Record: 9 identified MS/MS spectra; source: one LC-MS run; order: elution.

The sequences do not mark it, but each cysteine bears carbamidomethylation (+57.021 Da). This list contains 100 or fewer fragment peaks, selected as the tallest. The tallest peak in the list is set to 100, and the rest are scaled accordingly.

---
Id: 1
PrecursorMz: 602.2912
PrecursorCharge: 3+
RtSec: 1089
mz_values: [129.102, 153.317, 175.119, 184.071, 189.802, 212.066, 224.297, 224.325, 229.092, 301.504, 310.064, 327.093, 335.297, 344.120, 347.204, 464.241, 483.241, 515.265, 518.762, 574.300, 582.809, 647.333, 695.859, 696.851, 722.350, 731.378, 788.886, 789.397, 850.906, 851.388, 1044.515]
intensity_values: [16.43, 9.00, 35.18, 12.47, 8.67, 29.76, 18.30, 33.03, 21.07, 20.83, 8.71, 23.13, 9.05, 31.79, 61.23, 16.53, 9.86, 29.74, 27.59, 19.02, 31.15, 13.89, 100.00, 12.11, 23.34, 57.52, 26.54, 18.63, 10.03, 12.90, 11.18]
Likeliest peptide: NNDAPEKASRPYDTAR - 0.99
Peak identities:
695.86 y12++
347.20 y3
731.38 y13++
175.12 y1
344.12 b3
582.81 y10++
212.07 b2-NH3
518.76 y9++
788.89 y14++
722.35 y6
327.09 b3-NH3
229.09 b2
574.30 y10-NH3++
647.33 y11++
483.24 y8++

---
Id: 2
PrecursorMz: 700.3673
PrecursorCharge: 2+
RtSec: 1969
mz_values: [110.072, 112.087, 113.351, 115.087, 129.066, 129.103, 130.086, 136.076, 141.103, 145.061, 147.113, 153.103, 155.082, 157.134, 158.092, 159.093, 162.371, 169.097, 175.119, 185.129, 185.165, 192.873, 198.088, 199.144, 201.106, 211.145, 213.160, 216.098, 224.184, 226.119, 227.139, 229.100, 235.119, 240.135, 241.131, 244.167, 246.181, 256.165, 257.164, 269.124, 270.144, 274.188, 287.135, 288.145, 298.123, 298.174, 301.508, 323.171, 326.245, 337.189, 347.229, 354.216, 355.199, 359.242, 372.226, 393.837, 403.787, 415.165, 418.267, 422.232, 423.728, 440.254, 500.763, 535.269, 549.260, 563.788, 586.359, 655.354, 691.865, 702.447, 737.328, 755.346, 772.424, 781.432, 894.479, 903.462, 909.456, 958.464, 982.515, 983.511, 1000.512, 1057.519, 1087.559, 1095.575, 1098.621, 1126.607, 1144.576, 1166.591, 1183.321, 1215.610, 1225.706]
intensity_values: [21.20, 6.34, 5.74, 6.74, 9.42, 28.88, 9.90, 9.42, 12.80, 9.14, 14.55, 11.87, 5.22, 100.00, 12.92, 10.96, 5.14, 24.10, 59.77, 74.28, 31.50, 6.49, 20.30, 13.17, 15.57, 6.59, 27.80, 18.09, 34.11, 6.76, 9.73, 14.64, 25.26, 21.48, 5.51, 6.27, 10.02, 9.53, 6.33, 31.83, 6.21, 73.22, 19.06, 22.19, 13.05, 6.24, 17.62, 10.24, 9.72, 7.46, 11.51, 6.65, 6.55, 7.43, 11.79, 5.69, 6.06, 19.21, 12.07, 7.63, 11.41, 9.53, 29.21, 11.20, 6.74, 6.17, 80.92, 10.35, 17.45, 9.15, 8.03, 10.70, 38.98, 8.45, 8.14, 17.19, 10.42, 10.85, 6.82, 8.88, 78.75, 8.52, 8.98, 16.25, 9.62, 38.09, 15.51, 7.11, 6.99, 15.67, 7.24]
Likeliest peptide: AIAGSPMGEPAATVK - 0.99
Peak identities:
157.13 a2
586.36 y6
1000.51 y10
185.13 b2
772.42 y8
500.76 y10++
129.10 y1-H2O
240.14 internal PAA
198.09 internal AGS-H2O
415.17 internal PMGE
216.10 internal AGS
691.87 parent-NH3++
903.46 y9
1215.61 y13
1144.58 y12
147.11 y1
418.27 y4
347.23 y3
535.27 y11-H2O++
246.18 y2
130.09 y1-NH3
256.17 b3
440.25 internal PAATV
1087.56 y11
982.52 y10-H2O
563.79 y12-H2O++

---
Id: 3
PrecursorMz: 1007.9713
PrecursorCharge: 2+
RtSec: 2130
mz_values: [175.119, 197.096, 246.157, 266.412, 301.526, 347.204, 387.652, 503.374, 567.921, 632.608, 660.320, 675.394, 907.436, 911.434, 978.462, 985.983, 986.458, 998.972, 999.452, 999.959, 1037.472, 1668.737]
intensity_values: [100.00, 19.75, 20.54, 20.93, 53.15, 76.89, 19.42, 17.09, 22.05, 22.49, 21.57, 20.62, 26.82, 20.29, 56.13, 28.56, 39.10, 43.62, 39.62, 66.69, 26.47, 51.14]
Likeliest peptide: FGPYASREEATQAMETAR - 0.90
Peak identities:
175.12 y1
347.20 y3
999.96 parent-NH3++ isotope
978.46 y9
1668.74 b15
998.97 parent-H2O++
999.45 parent-NH3++
907.44 y8
1037.47 b9
660.32 y6-H2O
246.16 y2

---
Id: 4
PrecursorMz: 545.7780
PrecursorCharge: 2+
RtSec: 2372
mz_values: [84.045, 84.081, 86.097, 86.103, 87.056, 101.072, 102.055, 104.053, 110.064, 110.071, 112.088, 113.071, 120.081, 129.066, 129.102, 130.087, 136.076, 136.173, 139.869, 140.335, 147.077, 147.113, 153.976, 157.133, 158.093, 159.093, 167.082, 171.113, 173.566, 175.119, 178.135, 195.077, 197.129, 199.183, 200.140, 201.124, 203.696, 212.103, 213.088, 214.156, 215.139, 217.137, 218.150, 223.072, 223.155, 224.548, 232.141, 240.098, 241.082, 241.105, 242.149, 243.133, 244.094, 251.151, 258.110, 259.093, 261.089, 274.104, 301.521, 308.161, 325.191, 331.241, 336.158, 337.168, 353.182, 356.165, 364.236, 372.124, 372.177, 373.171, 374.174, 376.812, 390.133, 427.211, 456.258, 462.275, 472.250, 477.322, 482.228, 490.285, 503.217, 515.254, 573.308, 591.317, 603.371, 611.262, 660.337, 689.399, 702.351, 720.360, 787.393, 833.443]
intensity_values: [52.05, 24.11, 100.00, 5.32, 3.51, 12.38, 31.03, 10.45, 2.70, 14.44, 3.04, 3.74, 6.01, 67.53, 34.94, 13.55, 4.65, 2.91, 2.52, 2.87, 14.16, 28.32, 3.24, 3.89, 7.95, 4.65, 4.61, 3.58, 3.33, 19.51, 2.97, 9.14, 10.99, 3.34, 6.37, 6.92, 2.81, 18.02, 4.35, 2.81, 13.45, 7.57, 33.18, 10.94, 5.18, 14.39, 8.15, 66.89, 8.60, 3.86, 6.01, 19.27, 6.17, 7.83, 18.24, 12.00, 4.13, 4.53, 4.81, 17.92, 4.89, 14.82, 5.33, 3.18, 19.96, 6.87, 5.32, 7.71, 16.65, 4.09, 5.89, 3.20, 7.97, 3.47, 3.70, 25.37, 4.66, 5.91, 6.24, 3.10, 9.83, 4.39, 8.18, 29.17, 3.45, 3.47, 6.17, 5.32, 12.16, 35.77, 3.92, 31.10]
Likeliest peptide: EQLEEMLAK - 0.99
Peak identities:
86.10 imm. L/I
240.10 b2-H2O
84.05 imm. E-H2O
720.36 y6
129.10 y1-H2O
218.15 y2
833.44 y7
102.06 a1
591.32 y5
147.11 y1
462.28 y4
84.08 imm. K-NH3
353.18 b3-H2O
243.13 internal LE
258.11 b2
372.18 internal LEE
130.09 y1-NH3
215.14 internal LE-CO
101.07 imm. Q
702.35 y6-H2O
259.09 internal EE
104.05 imm. M
503.22 internal LEEM
241.08 b2-NH3
573.31 y5-H2O
390.13 internal EEM
372.12 internal EEM-H2O
201.12 y2-NH3
356.17 internal EML-H2O
200.14 y2-H2O
482.23 b4-H2O
242.15 internal QL
374.17 internal EML
472.25 y8-H2O++
261.09 internal EM
611.26 b5-H2O
214.16 internal QL-CO

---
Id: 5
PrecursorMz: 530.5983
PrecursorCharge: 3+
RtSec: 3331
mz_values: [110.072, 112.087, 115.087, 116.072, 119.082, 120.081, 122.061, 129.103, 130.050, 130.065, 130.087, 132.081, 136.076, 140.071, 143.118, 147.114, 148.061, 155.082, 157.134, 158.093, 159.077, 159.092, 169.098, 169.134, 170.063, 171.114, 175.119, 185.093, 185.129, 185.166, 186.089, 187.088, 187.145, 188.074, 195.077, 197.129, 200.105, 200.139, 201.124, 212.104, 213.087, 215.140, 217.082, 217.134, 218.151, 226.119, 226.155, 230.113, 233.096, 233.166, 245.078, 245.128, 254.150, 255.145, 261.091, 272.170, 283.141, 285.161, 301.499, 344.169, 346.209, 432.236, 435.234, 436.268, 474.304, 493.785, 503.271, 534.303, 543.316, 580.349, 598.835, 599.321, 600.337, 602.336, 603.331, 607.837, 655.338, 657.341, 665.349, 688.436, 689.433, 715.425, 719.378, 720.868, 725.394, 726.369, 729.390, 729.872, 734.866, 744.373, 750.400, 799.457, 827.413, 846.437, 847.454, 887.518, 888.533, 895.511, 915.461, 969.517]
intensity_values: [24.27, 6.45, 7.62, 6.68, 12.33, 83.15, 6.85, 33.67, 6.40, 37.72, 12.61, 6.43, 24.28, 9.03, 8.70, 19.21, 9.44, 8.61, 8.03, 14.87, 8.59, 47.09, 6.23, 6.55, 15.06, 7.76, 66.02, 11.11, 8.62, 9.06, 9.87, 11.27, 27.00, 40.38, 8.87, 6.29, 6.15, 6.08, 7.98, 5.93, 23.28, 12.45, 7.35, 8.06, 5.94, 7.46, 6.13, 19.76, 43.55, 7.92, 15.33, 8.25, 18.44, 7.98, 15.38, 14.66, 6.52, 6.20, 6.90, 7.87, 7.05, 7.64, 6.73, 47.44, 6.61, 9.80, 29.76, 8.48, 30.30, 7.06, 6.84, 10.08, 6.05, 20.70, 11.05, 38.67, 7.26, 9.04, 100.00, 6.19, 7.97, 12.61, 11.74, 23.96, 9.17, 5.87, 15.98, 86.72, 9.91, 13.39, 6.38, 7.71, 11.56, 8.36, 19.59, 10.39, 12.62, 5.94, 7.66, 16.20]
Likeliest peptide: MEDEVDRLVAAWR - 0.99
Peak identities:
665.35 y11++
729.87 y12++
175.12 y1
436.27 y7++
159.09 imm. W
233.10 a2
607.84 y10++
543.32 y9++
503.27 y4
720.87 y12-H2O++
602.34 y5
261.09 b2
245.08 internal ED
158.09 y1-NH3
715.43 y6
599.32 y10-NH3++
493.79 y8++
143.12 internal VA-CO
344.17 y2-NH3
171.11 internal VA
432.24 y3
217.08 internal ED-CO
598.84 y10-H2O++
112.09 imm. R-NH3

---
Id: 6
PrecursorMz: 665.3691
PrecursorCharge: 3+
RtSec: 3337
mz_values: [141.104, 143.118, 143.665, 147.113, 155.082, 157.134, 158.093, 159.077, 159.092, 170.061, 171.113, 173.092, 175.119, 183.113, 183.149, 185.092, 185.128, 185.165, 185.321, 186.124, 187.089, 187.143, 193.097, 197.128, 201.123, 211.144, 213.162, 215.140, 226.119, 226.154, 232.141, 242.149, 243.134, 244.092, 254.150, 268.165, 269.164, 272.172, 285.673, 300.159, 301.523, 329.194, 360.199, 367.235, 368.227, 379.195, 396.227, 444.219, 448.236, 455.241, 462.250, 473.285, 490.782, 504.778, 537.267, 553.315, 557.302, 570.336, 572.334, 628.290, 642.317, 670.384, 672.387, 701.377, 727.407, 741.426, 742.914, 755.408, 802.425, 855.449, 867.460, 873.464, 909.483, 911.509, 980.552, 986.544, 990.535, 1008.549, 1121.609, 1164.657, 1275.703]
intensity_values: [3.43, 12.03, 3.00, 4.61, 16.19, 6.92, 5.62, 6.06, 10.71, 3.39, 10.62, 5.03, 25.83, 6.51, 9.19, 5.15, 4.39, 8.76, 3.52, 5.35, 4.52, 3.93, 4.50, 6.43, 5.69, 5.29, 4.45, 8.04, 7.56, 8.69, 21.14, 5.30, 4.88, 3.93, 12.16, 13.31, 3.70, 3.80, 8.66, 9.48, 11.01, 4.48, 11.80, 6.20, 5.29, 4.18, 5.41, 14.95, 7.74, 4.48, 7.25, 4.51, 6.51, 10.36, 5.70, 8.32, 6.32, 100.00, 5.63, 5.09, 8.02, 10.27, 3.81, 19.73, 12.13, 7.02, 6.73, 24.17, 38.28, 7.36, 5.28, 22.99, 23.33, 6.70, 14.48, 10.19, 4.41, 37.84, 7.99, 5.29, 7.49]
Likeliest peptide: LDREQLPGVLATMPLGGAR - 0.99
Peak identities:
570.34 y6
802.43 y8
1008.55 b9
175.12 y1
755.41 b6
909.48 b8
873.46 y9
701.38 y7
155.08 internal PG
980.55 a9
268.17 internal LPG
254.15 internal PGV
727.41 a6
143.12 internal LG-CO
360.20 y4
171.11 internal LG
504.78 b9++
986.54 y10
183.15 internal LP-CO
185.17 internal VL-CO
285.67 y6++
553.32 y6-NH3
642.32 b5
1275.70 b12-H2O
855.45 y9-H2O
157.13 internal LA-CO
367.24 internal LPGV
201.12 a2
158.09 y1-NH3
396.23 internal QLPG
242.15 internal QL
211.14 internal LP
173.09 internal AT
473.29 y5
455.24 b8++
213.16 internal VL
990.54 b9-H2O
185.13 internal LA

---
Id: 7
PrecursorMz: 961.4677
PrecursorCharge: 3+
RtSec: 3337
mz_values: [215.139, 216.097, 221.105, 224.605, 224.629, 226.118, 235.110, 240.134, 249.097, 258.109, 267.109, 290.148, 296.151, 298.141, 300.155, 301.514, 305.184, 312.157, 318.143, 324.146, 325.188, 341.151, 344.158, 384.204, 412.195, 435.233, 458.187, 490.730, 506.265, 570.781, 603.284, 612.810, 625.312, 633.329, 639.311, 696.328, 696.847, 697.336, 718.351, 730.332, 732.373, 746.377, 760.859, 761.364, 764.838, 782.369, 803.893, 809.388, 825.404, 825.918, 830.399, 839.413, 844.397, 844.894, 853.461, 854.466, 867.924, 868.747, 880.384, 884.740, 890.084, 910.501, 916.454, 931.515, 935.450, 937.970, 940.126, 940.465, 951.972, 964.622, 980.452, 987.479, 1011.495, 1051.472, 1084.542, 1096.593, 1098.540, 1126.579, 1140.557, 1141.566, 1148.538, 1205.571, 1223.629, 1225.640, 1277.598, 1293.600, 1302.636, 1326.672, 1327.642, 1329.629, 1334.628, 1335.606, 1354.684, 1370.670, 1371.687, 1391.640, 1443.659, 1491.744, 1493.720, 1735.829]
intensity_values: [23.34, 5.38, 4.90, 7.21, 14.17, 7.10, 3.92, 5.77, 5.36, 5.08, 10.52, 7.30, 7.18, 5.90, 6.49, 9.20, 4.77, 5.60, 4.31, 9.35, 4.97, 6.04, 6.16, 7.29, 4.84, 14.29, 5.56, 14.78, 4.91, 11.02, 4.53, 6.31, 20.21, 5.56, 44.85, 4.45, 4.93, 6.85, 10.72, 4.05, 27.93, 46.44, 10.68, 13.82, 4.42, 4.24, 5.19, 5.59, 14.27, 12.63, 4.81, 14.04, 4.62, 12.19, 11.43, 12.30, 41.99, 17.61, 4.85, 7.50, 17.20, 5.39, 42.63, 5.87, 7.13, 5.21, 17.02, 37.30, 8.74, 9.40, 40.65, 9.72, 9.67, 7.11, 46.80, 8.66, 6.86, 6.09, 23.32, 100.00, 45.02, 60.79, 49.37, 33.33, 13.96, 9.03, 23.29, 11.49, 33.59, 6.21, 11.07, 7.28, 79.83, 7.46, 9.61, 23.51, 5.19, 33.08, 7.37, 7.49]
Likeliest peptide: TLPAELRESVEEHWGPAPGEM[Oxidation]FLDR - 0.99
Peak identities:
1141.57 y11-CH4SO
1354.68 b12
1205.57 y11
1084.54 y10-CH4SO
746.38 b13++
1148.54 y10
916.45 b16++
867.92 b15++
980.45 y8
940.47 parent-CH4SO+++ isotope
1327.64 y12-CH4SO
1225.64 b11
1491.74 b13
1391.64 y12
215.14 b2
1302.64 y23-CH4SO++
890.08 y23+++
940.13 parent-CH4SO+++
490.73 y8++
839.41 b14++
1277.60 y22-NH3++
1334.63 y23++
267.11 internal EH
324.15 internal HW
951.97 b17++
1096.59 b10
290.15 y2
296.15 internal HW-CO
226.12 internal GPA
697.34 y5
298.14 internal PAE
910.50 b8
249.10 internal EH-H2O
412.20 internal WGPA
603.28 y11++
696.33 y12++

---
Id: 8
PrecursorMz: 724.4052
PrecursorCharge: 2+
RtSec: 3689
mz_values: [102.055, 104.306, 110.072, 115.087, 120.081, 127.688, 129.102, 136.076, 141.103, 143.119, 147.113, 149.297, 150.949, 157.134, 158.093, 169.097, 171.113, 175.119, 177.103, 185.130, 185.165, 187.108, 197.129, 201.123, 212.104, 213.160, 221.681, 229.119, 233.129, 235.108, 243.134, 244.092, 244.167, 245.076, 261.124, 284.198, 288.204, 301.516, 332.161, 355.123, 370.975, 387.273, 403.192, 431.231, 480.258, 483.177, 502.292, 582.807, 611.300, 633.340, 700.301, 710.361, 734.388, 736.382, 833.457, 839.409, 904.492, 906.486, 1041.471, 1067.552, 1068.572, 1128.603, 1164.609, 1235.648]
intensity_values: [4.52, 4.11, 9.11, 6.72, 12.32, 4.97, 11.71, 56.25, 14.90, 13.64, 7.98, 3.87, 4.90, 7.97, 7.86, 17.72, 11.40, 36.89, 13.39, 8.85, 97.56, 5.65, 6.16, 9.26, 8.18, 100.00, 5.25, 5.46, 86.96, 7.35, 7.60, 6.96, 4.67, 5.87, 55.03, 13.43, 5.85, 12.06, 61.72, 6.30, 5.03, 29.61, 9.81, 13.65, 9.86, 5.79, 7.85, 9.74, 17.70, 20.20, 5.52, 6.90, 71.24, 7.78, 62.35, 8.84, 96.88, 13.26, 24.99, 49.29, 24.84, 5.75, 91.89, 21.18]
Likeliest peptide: VLAPYAVTMDVLR - 0.99
Peak identities:
213.16 b2
185.17 a2
904.49 y8
1164.61 y10
233.13 internal PY-CO
734.39 y6
833.46 y7
332.16 internal APY
136.08 imm. Y
261.12 internal PY
1067.55 y9
175.12 y1
387.27 y3
1235.65 y11
633.34 y5
169.10 internal AP
141.10 internal AP-CO
431.23 internal PYAV
143.12 internal AV-CO
284.20 b3
171.11 internal AV
582.81 y10++
201.12 internal VT
185.13 internal LA
157.13 internal LA-CO
158.09 y1-NH3
235.11 internal YA
288.20 y2

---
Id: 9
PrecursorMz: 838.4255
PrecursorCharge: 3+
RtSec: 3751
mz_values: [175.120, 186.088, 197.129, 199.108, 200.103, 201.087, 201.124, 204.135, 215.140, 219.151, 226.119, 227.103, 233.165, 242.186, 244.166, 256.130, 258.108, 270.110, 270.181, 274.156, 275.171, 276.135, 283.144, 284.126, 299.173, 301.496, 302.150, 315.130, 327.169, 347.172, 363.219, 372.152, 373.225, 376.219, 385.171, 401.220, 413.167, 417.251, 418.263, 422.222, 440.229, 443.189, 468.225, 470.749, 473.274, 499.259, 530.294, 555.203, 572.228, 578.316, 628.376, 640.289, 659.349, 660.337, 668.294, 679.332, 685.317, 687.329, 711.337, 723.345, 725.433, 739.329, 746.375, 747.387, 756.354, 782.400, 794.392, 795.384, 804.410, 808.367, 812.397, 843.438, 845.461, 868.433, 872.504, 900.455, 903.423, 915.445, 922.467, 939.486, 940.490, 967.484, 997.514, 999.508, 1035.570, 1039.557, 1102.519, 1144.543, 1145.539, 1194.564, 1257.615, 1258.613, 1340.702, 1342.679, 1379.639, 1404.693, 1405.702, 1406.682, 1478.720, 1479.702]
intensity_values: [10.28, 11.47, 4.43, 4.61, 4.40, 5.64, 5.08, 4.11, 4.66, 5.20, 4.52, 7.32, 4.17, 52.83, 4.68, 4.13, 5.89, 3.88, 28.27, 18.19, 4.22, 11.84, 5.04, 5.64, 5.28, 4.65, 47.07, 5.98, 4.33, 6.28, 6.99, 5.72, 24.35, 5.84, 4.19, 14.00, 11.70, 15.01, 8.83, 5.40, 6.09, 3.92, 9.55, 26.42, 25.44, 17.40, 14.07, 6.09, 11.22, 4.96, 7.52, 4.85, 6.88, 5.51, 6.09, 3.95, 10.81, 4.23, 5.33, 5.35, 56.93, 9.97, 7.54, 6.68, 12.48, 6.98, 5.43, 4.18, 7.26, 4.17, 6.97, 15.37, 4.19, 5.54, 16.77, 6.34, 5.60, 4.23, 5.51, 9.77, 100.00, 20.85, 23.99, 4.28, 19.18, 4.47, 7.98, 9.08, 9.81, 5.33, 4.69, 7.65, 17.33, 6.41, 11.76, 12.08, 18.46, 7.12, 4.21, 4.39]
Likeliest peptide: FRGSIWGYPEGEVYFPGSPIVR - 0.90
Peak identities:
725.43 y7
967.48 b8
1035.57 y9
872.50 y8
1379.64 b12
175.12 y1
939.49 a8
628.38 y6
804.41 b7
363.22 y7++
812.40 b14-H2O++
747.39 b6
1478.72 b13

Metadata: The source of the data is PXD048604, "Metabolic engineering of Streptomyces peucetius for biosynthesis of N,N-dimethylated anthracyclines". The sample analysed here came from Streptomyces peucetius subsp. caesius. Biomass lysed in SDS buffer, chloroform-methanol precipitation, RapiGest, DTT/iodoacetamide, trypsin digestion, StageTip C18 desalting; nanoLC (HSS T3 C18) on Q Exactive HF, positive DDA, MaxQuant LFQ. The enzyme used for digestion was trypsin. The peptide ions were fragmented by HCD; the mass spectrometer was Q Exactive HF.